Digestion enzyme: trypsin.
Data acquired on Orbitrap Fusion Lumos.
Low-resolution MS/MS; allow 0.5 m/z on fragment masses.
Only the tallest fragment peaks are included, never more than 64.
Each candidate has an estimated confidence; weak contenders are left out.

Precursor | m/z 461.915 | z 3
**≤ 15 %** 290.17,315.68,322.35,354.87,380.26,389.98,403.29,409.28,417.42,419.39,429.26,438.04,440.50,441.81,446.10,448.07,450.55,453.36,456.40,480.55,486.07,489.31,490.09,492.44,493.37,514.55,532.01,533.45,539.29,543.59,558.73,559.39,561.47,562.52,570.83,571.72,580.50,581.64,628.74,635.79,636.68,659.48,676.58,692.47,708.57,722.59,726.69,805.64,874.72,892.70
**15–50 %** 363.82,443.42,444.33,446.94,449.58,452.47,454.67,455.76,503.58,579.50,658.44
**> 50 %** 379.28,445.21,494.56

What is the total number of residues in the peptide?
Number of residues: 12.

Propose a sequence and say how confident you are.
KLDDSVFSIGFR - 99%

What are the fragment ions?
322.35 y2 | 363.82 y6 2+ | 379.28 y3 | 380.26 y3 isotope | 403.29 b7 2+ | 444.33 a4 | 446.94 b8 2+ | 492.44 y4 | 494.56 b9-H2O 2+ | 503.58 b9 2+ | 514.55 y9 2+ | 532.01 b10 2+ | 559.39 b5 | 579.50 y5 | 580.50 y5 isotope | 658.44 b6 | 659.48 b6 isotope | 805.64 b7

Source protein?
phenylalanine--tRNA ligase (SELMODRAFT_443079, D8RY84), residues 97 to 108; number of other genes with the same peptide: 1.

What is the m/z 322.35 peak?
m/z 322.35: y2, the last 2 residues (FR), charge 1+.

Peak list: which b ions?
b5, b6, b7, b8, b9 and b10.

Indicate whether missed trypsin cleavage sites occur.
Cleavage did not occur after K1; the total is 1.